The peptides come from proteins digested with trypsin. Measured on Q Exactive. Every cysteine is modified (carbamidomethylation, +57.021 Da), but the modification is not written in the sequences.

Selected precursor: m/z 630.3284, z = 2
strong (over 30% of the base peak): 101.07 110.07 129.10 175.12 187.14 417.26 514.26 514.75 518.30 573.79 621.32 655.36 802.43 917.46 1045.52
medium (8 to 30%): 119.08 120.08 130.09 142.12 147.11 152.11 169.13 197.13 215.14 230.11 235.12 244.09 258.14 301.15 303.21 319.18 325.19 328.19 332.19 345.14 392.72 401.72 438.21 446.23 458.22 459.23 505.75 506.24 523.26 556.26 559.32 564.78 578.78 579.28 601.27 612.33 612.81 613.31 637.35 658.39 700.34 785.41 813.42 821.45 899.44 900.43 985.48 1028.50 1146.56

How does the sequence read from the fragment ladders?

Precursor: m/z 630.3284; charge: 2+; neutral mass: 1258.642 Da.

The y ions, taken from the C-terminus, build up from water plus a proton (19.018):
y1 175.12: +156.10 = R
y2 303.21: +128.09 = K
y3 417.26: +114.05 = N
y4 518.30: +101.04 = T
y5 655.36: +137.06 = H
y6 802.43: +147.07 = F
y7 917.46: +115.03 = D
y8 1045.52: +128.06 = Q
y9 1146.56: +101.04 = T
Step from the last y ion to MH+: 113.09 = L/I

b ladder (N-terminus first), start = proton (1.007):
b2 215.14: +214.13 = a mass that would fit L/I + T
b4 458.22: +243.08 = a mass that would fit D + Q, or E + N

The match is LTQDFHTNKR (calculated mass 1258.642 Da). Telling L from I takes more than these masses.

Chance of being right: 0.99
Peaks accounted for: 175.12 is y1, 303.21 is y2, 417.26 is y3, 518.30 is y4, 655.36 is y5, 328.19 is y5^2+, 802.43 is y6, 401.72 is y6^2+, 917.46 is y7, 459.23 is y7^2+, 1045.52 is y8, 523.26 is y8^2+, 1146.56 is y9, 573.79 is y9^2+, 215.14 is b2, 458.22 is b4, 637.35 is y5-H2O, 319.18 is y5-H2O^2+, 785.41 is y6-NH3, 392.72 is y6-H2O^2+, 899.44 is y7-H2O, 900.43 is y7-NH3, 1028.50 is y8-NH3, 514.26 is y8-H2O^2+, 514.75 is y8-NH3^2+, 564.78 is y9-H2O^2+, 197.13 is b2-H2O, 325.19 is b3-H2O, 187.14 is a2, 621.32 is p-H2O^2+, 230.11 is internal TQ, 244.09 is internal QD, 345.14 is internal TQD, 101.07 is immonium Q, 110.07 is immonium H, 120.08 is immonium F